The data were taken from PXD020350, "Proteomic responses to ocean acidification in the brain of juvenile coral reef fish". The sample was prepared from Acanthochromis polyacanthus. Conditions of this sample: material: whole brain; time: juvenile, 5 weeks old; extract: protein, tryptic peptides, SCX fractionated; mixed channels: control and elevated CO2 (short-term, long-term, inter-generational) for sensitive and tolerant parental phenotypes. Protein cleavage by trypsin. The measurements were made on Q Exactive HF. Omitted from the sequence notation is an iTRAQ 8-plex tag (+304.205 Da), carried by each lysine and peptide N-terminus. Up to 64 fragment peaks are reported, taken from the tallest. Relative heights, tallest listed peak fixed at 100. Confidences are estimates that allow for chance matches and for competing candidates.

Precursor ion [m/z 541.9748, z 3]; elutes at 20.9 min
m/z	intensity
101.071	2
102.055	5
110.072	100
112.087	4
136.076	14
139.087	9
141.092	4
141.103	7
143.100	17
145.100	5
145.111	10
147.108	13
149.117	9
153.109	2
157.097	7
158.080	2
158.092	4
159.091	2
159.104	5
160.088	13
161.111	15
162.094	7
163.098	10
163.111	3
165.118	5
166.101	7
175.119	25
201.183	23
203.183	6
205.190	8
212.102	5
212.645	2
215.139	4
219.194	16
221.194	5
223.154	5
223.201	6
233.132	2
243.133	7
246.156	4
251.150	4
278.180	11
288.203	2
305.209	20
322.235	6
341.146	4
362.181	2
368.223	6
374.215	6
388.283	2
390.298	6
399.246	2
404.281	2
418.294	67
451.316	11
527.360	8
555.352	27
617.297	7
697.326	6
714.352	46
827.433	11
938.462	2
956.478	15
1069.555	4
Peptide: IHIELPNEQAR
Estimated probability: 99%
Other contenders: -
Modified residues: only the fixed ones; Monoisotopic mass: 1622.9047 Da; Mass error: -1.3 ppm; Explained intensity: 61%; Cleavages seen: 9 of 10; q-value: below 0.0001; Protein: 26S proteasome regulatory subunit 10B (A0A3Q1ETF2); Protein positions: 299-309; Organism: Acanthochromis polyacanthus; Precursor neutral mass: 1622.903 Da; Order not fixed by the main ion series: N7-E8
Interpreted peaks: 101.071 -> immonium Q; 102.055 -> immonium E; 110.072 -> immonium H; 112.087 -> immonium R-NH3; 158.092 -> y1-NH3; 175.119 -> y1; 212.102 -> PN internal; 215.139 -> IE-CO internal; 223.154 -> HI-CO internal; 243.133 -> IE internal; 246.156 -> y2; 251.150 -> HI internal; 278.180 -> b2++; 305.209 -> whole tag; 341.146 -> PNE internal; 374.215 -> y3; 390.298 -> a1; 399.246 -> b4++; 418.294 -> b1; 527.360 -> a2; 555.352 -> b2; 617.297 -> y5; 697.326 -> y6-NH3; 714.352 -> y6; 827.433 -> y7; 938.462 -> y8-H2O; 956.478 -> y8; 1069.555 -> y9